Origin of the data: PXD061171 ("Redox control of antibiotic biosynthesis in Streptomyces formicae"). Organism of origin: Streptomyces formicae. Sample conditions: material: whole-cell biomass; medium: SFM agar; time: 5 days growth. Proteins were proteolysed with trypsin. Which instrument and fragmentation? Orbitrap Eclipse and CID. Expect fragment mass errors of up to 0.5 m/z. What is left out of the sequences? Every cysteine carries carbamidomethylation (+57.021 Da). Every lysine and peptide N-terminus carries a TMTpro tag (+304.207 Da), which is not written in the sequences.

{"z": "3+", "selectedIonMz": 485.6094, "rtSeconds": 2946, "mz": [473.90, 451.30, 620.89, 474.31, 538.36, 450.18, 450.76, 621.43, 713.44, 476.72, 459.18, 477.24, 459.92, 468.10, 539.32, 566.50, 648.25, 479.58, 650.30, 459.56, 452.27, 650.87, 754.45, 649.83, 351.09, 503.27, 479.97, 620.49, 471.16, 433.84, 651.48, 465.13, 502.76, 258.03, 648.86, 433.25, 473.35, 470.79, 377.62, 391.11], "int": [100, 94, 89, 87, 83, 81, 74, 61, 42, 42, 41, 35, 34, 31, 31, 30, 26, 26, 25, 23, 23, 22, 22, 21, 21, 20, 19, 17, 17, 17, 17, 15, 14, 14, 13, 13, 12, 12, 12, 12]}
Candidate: YGQTYSK, 55%; alternatively YAAGSYSK, 15%
Another sequence also explains some of the peaks.
Ion assignments, taking the likeliest candidate:
b4^2	377.62
y1-H2O	433.25
b5-H2O^2	450.18
y1	451.30
y1 13C	452.27
b5^2	459.18
b1	468.10
precursor-H2O^3	479.97
b6^2	502.76
y2	538.36
y2 13C	539.32
b4	754.45